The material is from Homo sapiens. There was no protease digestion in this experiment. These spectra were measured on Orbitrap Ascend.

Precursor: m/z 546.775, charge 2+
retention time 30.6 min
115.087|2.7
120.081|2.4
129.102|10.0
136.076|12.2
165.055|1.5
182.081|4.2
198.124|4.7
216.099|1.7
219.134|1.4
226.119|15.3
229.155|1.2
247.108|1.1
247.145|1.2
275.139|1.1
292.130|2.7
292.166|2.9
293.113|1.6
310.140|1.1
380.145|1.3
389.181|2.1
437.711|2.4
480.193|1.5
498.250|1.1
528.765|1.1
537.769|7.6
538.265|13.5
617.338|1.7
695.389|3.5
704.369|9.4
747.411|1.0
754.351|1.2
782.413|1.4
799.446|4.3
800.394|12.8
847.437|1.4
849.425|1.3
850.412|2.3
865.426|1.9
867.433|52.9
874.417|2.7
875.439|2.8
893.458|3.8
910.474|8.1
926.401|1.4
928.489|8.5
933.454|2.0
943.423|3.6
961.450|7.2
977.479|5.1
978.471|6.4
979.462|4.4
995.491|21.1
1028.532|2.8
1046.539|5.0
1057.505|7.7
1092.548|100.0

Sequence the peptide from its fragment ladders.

A neutral mass of 1091.535 Da follows from the precursor at m/z 546.775 with charge 2+.

y ladder (C-terminus first), start = water + proton (19.018):
y2 219.134: +200.116 = maybe L/I + S, or T + V; order not shown
y? 617.338: +398.204 = an unresolved gap
y? 704.369: +87.031 = S
y? 867.433: +163.064 = Y
y? 995.491: +128.058 = Q
Last y -> MH+ (whole peptide): 97.05 = P

b series (read from the N-terminus; start 1.007, a proton):
b2 226.119: +225.112 = maybe P + Q; order not shown
b3 389.181: +163.062 = Y
b? 874.417: +485.236 = an unresolved gap
b? 961.450: +87.033 = S
The last b ion falls 113.08 short of MH+ minus water, which corresponds to L/I

Putting the steps together: PQYS<gap 398.204>SL. This is not a full sequence. Any L could be I.

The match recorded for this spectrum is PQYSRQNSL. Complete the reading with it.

RQN accounts for the 398.204 gap (calc. 398.203).
The peptide's calculated mass is 1091.536 Da.

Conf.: confident, 99%
Annotated peaks:
ion	m/z
y2	219.13
y5	617.34
y6	704.37
y7	867.43
y8	995.49
y8++	498.25
b2	226.12
b3	389.18
b7	874.42
b7++	437.71
b8	961.45
y7-H2O	849.43
y7-NH3	850.41
y8-H2O	977.48
y8-NH3	978.47
a2	198.12
a8	933.45
parent-H2O++	537.77
parent-NH3++	538.27
parent	1092.55
internal-QY	292.13
imm(Y)	136.08
Looks chimeric with: YKKQFSQY/2 at m/z 546.28, with y1 182.08, b2 292.17, y2 310.14, b5 695.39, y6 800.39, b7 910.47, y7 928.49